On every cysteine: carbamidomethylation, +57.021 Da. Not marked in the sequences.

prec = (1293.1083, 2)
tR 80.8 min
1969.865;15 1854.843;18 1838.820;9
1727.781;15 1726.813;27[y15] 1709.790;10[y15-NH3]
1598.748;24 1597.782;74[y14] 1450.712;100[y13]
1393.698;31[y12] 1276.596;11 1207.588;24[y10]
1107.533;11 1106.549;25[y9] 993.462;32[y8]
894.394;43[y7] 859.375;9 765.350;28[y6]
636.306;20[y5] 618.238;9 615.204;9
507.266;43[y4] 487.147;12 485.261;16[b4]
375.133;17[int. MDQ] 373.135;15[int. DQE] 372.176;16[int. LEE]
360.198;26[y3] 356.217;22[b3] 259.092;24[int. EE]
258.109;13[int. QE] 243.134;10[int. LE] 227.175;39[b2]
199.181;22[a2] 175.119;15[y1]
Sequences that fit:
#1 LLEEMDQEFGVSTLVEEEFGQR 99%
Modified residues: none | Molecular formula: C112H173N27O41S | Monoisotopic mass: 2584.2003 Da | Error: +0.7 ppm | Observed mass: 2584.202 Da | Order not shown by the fragments: M5-Q7, V11-S12, G20-Q21

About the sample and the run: Material from Homo sapiens was analysed. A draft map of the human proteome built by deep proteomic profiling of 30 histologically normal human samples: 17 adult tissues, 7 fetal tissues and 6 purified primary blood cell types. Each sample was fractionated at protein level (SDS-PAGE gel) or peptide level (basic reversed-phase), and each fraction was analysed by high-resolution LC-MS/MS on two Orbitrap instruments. Sample details: clinical group: histologically normal; time: adult; material: B cells; extract: basic reversed-phase peptide fractionation; method: basic reversed-phase fractionation, LTQ Orbitrap Elite; fraction: 11. The peptides come from proteins digested with trypsin. These are HCD spectra.